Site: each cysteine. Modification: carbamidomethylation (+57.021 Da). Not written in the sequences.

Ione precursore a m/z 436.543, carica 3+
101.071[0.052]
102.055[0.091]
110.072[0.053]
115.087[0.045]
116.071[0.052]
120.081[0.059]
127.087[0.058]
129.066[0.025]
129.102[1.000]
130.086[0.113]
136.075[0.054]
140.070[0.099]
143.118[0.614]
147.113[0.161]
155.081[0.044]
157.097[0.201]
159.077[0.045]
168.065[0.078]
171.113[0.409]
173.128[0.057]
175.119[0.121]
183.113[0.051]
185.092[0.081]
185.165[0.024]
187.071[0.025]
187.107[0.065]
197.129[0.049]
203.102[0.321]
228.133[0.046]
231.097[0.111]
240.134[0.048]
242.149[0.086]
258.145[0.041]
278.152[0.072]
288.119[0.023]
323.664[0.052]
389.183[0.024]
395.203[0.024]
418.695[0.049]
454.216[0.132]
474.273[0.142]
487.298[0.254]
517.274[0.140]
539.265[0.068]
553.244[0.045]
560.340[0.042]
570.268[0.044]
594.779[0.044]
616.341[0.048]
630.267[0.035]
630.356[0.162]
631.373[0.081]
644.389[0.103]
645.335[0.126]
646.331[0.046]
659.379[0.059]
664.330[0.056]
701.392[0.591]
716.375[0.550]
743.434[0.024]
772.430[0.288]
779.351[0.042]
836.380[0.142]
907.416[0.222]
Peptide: TEGLAGDEKEMK
Confidence: very strong
Molecular formula: C53H90N14O22S; Theoretical neutral mass: 1306.6075 Da; Matched intensity: 37%; Bonds covered: 8 of 11; Neutral mass: 1306.607 Da; Stretches of unproven order: T1-E2, E8-E10
Explained peaks: 102.055 immonium E; 129.102 y1-H2O; 130.086 y1-NH3; 147.113 y1; 203.102 a2; 231.097 b2; 242.149 internal GLA; 278.152 y2; 288.119 b3; 323.664 y5-H2O++; 389.183 y3-H2O; 418.695 y7++; 454.216 y8++; 517.274 y4-H2O; 539.265 y10++; 594.779 y11-H2O++; 646.331 y5-H2O; 664.330 y5; 779.351 y6; 836.380 y7; 907.416 y8

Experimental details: The sample was sourced from Homo sapiens. Experimental condition: material: lung tissue; clinical group: adjacent non-malignant lung tissue; method: nanoLC-MS/MS, Q Exactive Plus, data-dependent, label-free. Tandem mass spectra were obtained by HCD.